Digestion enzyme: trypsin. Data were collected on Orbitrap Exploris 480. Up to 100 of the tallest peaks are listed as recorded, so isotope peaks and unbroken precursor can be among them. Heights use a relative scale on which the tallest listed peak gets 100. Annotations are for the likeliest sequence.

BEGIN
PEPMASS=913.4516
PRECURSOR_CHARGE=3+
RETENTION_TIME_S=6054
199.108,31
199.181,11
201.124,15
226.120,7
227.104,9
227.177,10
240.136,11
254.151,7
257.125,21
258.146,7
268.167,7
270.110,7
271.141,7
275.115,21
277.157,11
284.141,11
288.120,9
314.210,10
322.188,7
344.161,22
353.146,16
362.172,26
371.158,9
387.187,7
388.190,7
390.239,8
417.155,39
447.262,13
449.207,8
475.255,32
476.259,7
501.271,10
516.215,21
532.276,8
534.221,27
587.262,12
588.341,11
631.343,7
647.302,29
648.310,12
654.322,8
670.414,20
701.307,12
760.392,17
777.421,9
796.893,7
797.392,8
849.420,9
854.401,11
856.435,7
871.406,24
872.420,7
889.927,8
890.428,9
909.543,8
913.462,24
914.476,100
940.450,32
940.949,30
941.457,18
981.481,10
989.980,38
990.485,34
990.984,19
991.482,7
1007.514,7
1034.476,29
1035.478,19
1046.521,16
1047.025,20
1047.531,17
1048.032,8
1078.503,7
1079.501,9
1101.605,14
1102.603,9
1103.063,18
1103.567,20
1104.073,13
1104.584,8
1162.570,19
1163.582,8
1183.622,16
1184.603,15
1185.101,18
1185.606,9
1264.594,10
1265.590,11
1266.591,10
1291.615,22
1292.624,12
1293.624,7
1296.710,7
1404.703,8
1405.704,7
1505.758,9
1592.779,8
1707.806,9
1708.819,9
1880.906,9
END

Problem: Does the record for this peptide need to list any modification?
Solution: Yes, this peptide has carbamidomethylation on C23.

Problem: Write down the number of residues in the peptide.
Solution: Length: 25 residues.

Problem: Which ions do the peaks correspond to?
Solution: {"199.11": "internal PT", "199.18": "internal LI-CO", "201.12": "internal VT", "227.18": "internal LI", "240.14": "internal EK-H2O", "257.13": "y2", "258.15": "internal EK", "270.11": "b3", "277.16": "internal YL", "288.12": "internal TAD", "314.21": "internal IVT", "344.16": "internal PTY-H2O", "353.15": "b4-H2O", "362.17": "internal PTY", "371.16": "b4", "387.19": "internal VTAD", "390.24": "internal YLI", "417.16": "y3", "475.26": "internal PTYL", "476.26": "internal PTYL isotope", "534.22": "b5", "587.26": "y5", "588.34": "internal PTYLI", "647.30": "b6", "648.31": "b6 isotope", "701.31": "y6", "760.39": "b7", "796.89": "y14 2+", "797.39": "y14 2+ isotope", "854.40": "y15 2+", "871.41": "y8", "889.93": "y16 2+", "890.43": "y16 2+ isotope", "940.45": "y17 2+", "940.95": "y17 2+ isotope", "941.46": "y17 2+ 2nd isotope", "981.48": "y18-NH3 2+", "989.98": "y18 2+", "990.49": "y18 2+ isotope", "990.98": "y18 2+ 2nd isotope", "991.48": "y18 2+ 3rd isotope", "1034.48": "y9", "1035.48": "y9 isotope", "1046.52": "y19 2+", "1047.03": "y19 2+ isotope", "1047.53": "y19 2+ 2nd isotope", "1048.03": "y19 2+ 3rd isotope", "1103.06": "y20 2+", "1103.57": "y20 2+ isotope", "1104.07": "y20 2+ 2nd isotope", "1104.58": "y20 2+ 3rd isotope", "1162.57": "y10", "1163.58": "y10 isotope", "1184.60": "y21 2+", "1185.10": "y21 2+ isotope", "1185.61": "y21 2+ 2nd isotope", "1291.62": "y11", "1292.62": "y11 isotope", "1293.62": "y11 2nd isotope", "1404.70": "y12", "1405.70": "y12 isotope", "1505.76": "y13", "1592.78": "y14", "1707.81": "y15", "1708.82": "y15 isotope"}

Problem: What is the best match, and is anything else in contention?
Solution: GDPTYLIVTADSTIEKYGLNAVC(cam)TH
Match confidence: confident, 99%

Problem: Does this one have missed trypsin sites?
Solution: Yes; the enzyme missed 1, after K16.